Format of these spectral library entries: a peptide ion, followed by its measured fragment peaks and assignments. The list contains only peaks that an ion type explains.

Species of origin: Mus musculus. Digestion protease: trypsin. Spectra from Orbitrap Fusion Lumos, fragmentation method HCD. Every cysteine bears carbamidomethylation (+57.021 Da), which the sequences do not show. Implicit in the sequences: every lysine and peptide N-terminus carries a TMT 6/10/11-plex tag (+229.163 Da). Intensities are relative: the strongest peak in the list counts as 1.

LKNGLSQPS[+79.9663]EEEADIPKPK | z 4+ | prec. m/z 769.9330
[230.170] 0.81 "tag ion"
[315.260] 0.08 "a1"
[343.254] 0.09 "b1"
[376.276] 0.19 "y1"
[436.292] 0.18 "b4++"
[455.318] 0.25 "y2-H2O"
[464.323] 0.87 "y4++"
[473.329] 1.00 "y2"
[492.834] 0.29 "b5++"
[520.866] 0.92 "y5++"
[536.350] 0.38 "b6++"
[578.379] 0.14 "y6++"
[591.374] 0.24 "b7-H2O++"
[600.379] 0.76 "b7++"
[613.897] 0.14 "y7++"
[678.419] 0.08 "y8++"
[683.418] 0.12 "b9-H3PO4++"
[742.938] 0.08 "y9++"
[745.440] 0.38 "prec-H3PO4++++"
[745.689] 0.82 "prec-H3PO4++++ 13C"
[747.938] 0.11 "b10-H3PO4++"
[812.459] 0.10 "b11-H3PO4++"
[830.586] 0.09 "y3"
[841.970] 0.11 "y11-H3PO4++"
[890.499] 0.21 "y12-H3PO4++"
[927.639] 0.69 "y4"
[956.666] 0.11 "a5"
[970.012] 0.36 "b14-H3PO4++"
[984.660] 0.18 "b5"
[1040.724] 0.10 "y5"
[1071.692] 0.25 "b6"
[1171.756] 0.12 "a7"
[1199.750] 0.32 "b7"
Confidence in the match: 0.99

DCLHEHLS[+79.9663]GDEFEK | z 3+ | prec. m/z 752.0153
[110.071] 0.33 "immonium H"
[120.081] 0.09 "immonium F"
[230.170] 1.00 "tag ion"
[317.203] 0.07 "a1"
[345.198] 0.08 "b1"
[376.276] 0.47 "y1"
[442.711] 0.14 "b5++"
[505.228] 0.20 "b2"
[505.317] 0.07 "y2"
[590.318] 0.12 "a3"
[618.315] 0.26 "b3"
[755.374] 0.17 "b4"
[781.430] 0.09 "y4"
[856.418] 0.09 "a5"
[884.414] 0.25 "b5"
[1022.502] 0.09 "y7-H3PO4"
Confidence in the match: 0.99

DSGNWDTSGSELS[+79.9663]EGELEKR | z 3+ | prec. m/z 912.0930
[159.092] 0.28 "immonium W"
[175.119] 0.37 "y1"
[199.071] 0.07 "DT-H2O internal"
[217.082] 0.08 "DT internal"
[230.170] 1.00 "tag ion"
[266.692] 0.32 "y2++"
[345.197] 0.34 "b1"
[387.755] 0.14 "y4++"
[404.235] 0.07 "a2"
[432.229] 0.12 "b2"
[480.788] 0.15 "y6++"
[489.251] 0.17 "b3"
[515.351] 0.07 "y2-NH3"
[532.377] 0.16 "y2"
[536.304] 0.06 "y7-H2O++"
[545.309] 0.09 "y7++"
[575.299] 0.16 "a4"
[603.294] 0.61 "b4"
[636.363] 0.12 "y9-H3PO4++"
[644.393] 0.07 "y3-NH3"
[700.883] 0.07 "y10-H3PO4++"
[761.378] 0.18 "a5"
[774.503] 0.06 "y4"
[789.373] 0.17 "b5"
[866.948] 0.18 "y14-H3PO4++"
[867.451] 0.22 "y14-H3PO4++ 13C"
[879.432] 0.18 "prec-H3PO4+++"
[904.399] 0.70 "b6"
[960.567] 0.15 "y6"
[1005.446] 0.11 "b7"
[1092.480] 0.06 "b8"
[1093.486] 0.07 "b8 13C"
[1149.501] 0.09 "b9"
[1158.630] 0.12 "y8-H3PO4"
[1271.716] 0.14 "y9-H3PO4"
[1365.575] 0.09 "b11"
[1544.813] 0.10 "y12-H3PO4"
[1631.837] 0.09 "y13-H3PO4"
Confidence in the match: 0.99